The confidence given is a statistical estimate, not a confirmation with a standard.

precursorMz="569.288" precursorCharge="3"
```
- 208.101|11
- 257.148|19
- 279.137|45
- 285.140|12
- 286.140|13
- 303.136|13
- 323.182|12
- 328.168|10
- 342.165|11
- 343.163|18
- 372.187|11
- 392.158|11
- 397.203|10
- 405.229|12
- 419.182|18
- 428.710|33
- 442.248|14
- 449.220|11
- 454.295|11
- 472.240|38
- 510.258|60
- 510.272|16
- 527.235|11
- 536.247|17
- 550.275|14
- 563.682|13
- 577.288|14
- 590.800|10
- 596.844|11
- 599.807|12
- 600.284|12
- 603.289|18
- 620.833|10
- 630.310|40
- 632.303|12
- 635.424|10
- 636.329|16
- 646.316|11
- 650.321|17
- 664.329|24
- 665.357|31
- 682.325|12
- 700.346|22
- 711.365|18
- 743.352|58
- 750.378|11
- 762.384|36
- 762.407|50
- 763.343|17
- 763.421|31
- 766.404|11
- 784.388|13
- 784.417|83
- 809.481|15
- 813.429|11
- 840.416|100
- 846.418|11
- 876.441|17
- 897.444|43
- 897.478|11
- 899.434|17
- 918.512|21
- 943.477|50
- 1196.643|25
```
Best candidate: HFGPAPGVPHSNTKPY [fairly confident]
Molecular formula: C79H112N22O21 | Matched intensity: 23% | Backbone bonds with an ion: 8 of 15 | Neutral mass: 1704.842 Da
Labelled peaks: 279.137 y2, 846.418 y7, 943.477 y8, 472.240 y8++, 711.365 y14++, 285.140 b2, 342.165 b3, 510.258 b5, 664.329 b7, 650.321 b13++, 646.316 b7-H2O, 590.800 b12-H2O++, 636.329 a7

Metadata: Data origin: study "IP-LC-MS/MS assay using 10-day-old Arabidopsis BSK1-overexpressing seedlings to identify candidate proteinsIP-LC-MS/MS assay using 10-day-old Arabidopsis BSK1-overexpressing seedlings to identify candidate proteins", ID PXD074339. The sample was sourced from Arabidopsis thaliana. Recorded for this sample: material: seedlings; time: 10 days; extract: anti-GFP immunoprecipitation. The digestion used trypsin. Instrument: timsTOF Pro, CID.